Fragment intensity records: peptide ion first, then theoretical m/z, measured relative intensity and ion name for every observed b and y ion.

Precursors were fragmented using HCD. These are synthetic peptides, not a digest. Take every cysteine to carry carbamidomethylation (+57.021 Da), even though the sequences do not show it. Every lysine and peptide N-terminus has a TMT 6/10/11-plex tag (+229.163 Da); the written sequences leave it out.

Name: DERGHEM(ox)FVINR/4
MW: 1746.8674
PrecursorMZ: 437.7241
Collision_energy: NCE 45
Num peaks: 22
175.119 729 y1
275.479 60 b5+++
289.162 340 y2
315.674 240 b3++
318.493 40 b6+++
344.185 220 b4++
345.197 959 b1
367.505 10 b7+++
398.213 40 y6++
402.246 859 y3
412.714 999 b5++
462.734 30 y7++
474.240 130 b2
477.236 629 b6++
501.314 300 y4
550.753 50 b7++
624.287 10 b8++
630.341 40 b3
648.383 130 y5
687.362 120 b4
824.421 20 b5
953.464 20 b6

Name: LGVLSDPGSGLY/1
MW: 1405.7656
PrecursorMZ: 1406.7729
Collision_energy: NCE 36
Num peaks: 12
343.254 210 b1
400.276 480 b2
499.344 649 b3
593.293 120 y6
612.428 330 b4
699.460 180 b5
814.487 999 b6
911.540 10 b7
968.561 30 b8
1055.593 30 b9
1112.615 40 b10
1225.699 10 b11

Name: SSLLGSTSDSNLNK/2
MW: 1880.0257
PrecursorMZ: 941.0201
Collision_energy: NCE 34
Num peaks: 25
317.202 320 b1
376.276 609 y1
404.234 609 b2
490.319 609 y2
517.318 989 b3
603.403 250 y3
630.402 869 b4
687.424 350 b5
717.446 130 y4
774.456 240 b6
804.478 999 y5
875.504 140 b7
919.505 330 y6
962.536 70 b8
1006.537 250 y7
1077.562 589 b9
1107.584 170 y8
1164.595 80 b10
1194.616 220 y9
1251.638 669 y10
1278.637 170 b11
1364.722 260 y11
1391.722 90 b12
1477.806 70 y12
1505.765 90 b13